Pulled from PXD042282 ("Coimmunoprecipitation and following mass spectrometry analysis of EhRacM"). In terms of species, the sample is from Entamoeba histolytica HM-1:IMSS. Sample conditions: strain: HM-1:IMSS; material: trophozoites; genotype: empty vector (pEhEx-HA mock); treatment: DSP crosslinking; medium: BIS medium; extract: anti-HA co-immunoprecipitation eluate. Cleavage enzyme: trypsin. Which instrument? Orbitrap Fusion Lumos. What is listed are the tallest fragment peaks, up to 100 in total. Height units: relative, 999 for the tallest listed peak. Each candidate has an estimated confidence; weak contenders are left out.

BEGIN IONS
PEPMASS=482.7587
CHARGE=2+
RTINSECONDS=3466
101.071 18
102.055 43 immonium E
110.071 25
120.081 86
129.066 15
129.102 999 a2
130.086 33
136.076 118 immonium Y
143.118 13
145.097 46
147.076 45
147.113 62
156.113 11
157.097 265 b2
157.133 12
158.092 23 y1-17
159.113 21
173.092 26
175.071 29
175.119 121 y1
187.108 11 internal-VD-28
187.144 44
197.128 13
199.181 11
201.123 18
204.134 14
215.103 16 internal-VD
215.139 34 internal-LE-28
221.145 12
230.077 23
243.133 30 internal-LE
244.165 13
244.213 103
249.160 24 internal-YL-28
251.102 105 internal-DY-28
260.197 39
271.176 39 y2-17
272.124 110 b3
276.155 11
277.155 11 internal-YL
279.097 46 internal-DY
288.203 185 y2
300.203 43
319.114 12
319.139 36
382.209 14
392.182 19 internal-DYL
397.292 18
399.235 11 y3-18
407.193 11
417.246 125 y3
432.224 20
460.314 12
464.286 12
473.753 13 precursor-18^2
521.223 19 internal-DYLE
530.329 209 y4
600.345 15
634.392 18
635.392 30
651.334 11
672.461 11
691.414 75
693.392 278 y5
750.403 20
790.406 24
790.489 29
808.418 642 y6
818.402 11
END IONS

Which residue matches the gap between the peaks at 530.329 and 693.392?
Gap 163.063: tyrosine (Y), residue mass 163.063.

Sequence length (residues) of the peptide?
8 residues.

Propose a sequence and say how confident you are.
GVDYLEIR
Posterior probability: 99%
Alternatives: nothing close